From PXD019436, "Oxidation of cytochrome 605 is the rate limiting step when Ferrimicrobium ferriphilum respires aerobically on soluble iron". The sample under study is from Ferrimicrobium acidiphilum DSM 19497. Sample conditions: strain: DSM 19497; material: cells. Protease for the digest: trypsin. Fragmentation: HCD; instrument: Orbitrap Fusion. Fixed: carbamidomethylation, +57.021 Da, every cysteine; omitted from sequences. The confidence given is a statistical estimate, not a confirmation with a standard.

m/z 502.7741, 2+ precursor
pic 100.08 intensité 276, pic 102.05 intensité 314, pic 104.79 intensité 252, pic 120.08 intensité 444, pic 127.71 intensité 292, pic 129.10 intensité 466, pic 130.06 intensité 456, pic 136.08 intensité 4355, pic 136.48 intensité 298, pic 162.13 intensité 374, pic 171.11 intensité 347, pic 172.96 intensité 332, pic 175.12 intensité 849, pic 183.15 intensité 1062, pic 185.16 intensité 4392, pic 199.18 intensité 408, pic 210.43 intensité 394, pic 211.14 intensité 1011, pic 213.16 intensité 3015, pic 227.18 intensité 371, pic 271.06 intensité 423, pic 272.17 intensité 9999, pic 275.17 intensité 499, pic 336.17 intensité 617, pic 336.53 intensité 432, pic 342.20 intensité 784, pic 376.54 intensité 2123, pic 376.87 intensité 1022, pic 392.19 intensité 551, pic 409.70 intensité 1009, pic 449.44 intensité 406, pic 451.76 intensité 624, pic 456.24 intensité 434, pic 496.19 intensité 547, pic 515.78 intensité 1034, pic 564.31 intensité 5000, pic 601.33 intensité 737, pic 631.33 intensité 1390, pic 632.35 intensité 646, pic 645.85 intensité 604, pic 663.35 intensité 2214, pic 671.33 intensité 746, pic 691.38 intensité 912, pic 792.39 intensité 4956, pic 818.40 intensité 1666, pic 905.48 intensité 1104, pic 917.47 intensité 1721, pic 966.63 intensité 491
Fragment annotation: 102.05 immonium E, 136.08 immonium Y, 175.12 y1+, 185.16 a2+, 213.16 b2+, 272.17 y2+, 342.20 b3+, 663.35 y5+, 792.39 y6+, 905.48 y7+
Sequence: VLEYLDPR
Est. probability: 0.95
Elemental formula: C46H73N11O14
Monoisotopic mass: 1003.5338 Da
Error: -0.2 ppm
Matched intensity: 51%
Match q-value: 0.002
Protein match: L-glutamate gamma-semialdehyde dehydrogenase (rocA2, A0A0D8FUP3)
Taxon: Ferrimicrobium acidiphilum
Precursor neutral mass: 1003.534 Da
Order not shown by the fragments: Y4-D6